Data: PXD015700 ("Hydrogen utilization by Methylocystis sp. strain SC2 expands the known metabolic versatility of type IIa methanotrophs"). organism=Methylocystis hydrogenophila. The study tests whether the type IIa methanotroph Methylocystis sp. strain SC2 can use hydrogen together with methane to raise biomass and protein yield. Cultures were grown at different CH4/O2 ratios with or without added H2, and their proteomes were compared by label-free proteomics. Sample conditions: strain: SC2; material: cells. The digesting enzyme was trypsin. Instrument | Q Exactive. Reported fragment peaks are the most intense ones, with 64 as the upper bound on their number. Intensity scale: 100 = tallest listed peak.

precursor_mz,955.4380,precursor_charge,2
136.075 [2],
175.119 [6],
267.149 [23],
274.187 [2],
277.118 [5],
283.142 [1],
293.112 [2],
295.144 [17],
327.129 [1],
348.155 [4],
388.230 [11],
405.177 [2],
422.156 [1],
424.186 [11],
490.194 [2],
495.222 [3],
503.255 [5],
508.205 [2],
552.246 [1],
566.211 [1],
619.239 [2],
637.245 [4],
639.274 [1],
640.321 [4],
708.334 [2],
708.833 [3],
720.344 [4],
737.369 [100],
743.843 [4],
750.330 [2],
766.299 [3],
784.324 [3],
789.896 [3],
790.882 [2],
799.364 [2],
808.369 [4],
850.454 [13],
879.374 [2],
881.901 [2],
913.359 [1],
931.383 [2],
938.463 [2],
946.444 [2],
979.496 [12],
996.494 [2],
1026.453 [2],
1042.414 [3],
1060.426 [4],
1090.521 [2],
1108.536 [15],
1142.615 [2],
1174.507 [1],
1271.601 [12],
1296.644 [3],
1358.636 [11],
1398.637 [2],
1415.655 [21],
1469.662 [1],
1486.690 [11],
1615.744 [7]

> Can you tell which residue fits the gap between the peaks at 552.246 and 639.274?
The match is serine (S): gap 87.028, residue mass 87.032.

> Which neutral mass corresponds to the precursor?
From (m/z − 1.00728) × 2 we get 1908.861 Da.

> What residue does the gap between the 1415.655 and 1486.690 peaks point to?
The match is alanine (A): gap 71.035, residue mass 71.037.

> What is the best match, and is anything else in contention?
FFEAGSYEEIPHDNVR (confidence 0.99)

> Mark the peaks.
136.08: imm(Y), 175.12: y1, 267.15: a2, 274.19: y2, 277.12: int FE, 293.11: int YE, 295.14: b2, 348.16: int FEA, 388.23: y3, 405.18: int FEAG, 422.16: int YEE, 424.19: b3, 495.22: b4, 503.26: y4, 552.25: b5, 639.27: b6, 640.32: y5, 708.33: y12^2, 708.83: y12^2 isotope, 720.34: y6-17, 737.37: y6, 743.84: y13^2, 784.32: b7-18, 799.36: y14-18^2, 808.37: y14^2, 850.45: y7, 881.90: y15^2, 931.38: b8, 979.50: y8, 1042.41: b9-18, 1060.43: b9, 1090.52: y9-18, 1108.54: y9, 1271.60: y10, 1358.64: y11, 1398.64: y12-17, 1415.66: y12, 1469.66: y13-17, 1486.69: y13, 1615.74: y14